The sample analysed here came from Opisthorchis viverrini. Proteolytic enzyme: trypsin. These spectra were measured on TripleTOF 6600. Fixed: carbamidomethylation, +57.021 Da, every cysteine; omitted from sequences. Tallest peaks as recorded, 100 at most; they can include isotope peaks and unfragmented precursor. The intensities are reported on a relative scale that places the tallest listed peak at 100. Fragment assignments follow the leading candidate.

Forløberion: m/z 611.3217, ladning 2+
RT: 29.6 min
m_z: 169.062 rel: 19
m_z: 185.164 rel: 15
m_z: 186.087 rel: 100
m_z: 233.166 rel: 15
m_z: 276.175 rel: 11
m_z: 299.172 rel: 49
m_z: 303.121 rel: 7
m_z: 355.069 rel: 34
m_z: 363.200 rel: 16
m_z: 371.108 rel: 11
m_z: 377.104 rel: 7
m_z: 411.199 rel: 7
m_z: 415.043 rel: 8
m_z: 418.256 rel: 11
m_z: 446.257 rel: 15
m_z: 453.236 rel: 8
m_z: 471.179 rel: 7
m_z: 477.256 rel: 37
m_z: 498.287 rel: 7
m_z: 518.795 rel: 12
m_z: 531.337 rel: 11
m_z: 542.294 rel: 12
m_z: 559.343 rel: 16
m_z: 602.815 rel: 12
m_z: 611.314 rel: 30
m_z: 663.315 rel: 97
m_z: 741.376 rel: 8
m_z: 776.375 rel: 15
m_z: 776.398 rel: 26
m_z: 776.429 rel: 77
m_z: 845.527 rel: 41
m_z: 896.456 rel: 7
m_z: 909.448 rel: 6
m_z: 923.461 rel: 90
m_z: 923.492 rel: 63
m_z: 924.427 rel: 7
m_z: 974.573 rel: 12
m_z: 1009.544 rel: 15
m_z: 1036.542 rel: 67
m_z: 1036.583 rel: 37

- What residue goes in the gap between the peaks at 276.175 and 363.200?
  Observed 87.025, residue mass 87.032, matched to serine (S).

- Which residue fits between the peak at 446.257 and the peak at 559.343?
  The spacing comes out at 113.086. That corresponds to leucine or isoleucine (L/I), residue mass 113.084.

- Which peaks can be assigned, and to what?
  b2-NH3	169.062
b2	186.087
y2	276.175
b3	299.172
y3	363.200
b4	446.257
y7-H2O++	453.236
y4	477.256
y8++	518.795
a5	531.337
b5-NH3	542.294
b5	559.343
precursor-NH3++	602.815
y5	663.315
y6	776.398
y7	923.461
y8	1036.542

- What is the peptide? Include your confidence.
  GQLFLWNSTR, 99%

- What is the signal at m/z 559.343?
  The peak at m/z 559.343 belongs to b5, i.e. the first 5 residues (GQLFL), charge 1+.